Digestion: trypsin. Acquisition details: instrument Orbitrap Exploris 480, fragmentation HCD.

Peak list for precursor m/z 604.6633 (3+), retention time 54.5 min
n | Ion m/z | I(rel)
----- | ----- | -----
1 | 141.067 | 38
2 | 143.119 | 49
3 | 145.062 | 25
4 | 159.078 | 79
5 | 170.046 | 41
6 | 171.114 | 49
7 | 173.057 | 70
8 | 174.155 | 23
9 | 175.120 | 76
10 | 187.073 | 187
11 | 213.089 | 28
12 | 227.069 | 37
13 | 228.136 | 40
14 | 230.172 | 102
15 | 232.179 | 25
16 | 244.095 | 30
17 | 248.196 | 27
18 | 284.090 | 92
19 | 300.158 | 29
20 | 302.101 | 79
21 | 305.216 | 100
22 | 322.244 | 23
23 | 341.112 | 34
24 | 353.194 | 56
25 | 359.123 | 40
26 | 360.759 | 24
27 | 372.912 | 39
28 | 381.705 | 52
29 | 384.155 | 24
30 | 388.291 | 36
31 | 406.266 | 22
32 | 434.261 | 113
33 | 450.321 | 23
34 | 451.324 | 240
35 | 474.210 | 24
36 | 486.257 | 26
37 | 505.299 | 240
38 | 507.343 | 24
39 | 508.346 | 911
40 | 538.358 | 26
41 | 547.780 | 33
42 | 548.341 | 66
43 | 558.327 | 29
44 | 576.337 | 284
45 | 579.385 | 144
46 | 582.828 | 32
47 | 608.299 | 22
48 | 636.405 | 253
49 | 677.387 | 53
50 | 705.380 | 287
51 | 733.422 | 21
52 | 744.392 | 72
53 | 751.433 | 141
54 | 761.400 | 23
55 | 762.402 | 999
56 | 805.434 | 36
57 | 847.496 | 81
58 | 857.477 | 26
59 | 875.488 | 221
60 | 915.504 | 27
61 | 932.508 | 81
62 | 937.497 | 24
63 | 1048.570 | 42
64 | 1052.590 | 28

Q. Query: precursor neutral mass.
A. First m/z − 1.00728, then × 3: 1810.968 Da.

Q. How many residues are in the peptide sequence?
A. Length: 13 residues.

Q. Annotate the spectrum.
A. 451.324 = y(1) +K(+304.21), 508.346 = y(2) +G, 579.385 = y(3) +A, 636.405 = y(4) +G, 751.433 = y(5) +D, 937.497 = y(7) +GE, 434.261 = b(1) +(+304.21)-E, 505.299 = b(2) +A, 576.337 = b(3) +A, 705.380 = b(4) +E, 762.402 = b(5) +G, 875.488 = b(6) +L, 932.508 = b(7) +G, 733.422 = y(5)-H2O, 558.327 = b(3)-H2O, 744.392 = b(5)-H2O, 857.477 = b(6)-H2O, 406.266 = a(1), 548.341 = a(3), 677.387 = a(4), 847.496 = a(6), 143.119 = internal GL-CO, 145.062 = internal DG-CO, 159.078 = internal EG-CO, 171.114 = internal GL, 173.057 = internal DG, 187.073 = internal EG, 228.136 = internal GLG, 244.095 = internal DGA, 284.090 = internal GED-H2O, 300.158 = internal EGL, 302.101 = internal GED, 359.123 = internal GEDG, 305.216 = intact tag

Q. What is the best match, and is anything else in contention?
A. (+304.21)-EAAEGLGEDGAGK(+304.21)
Confidence in the match: confident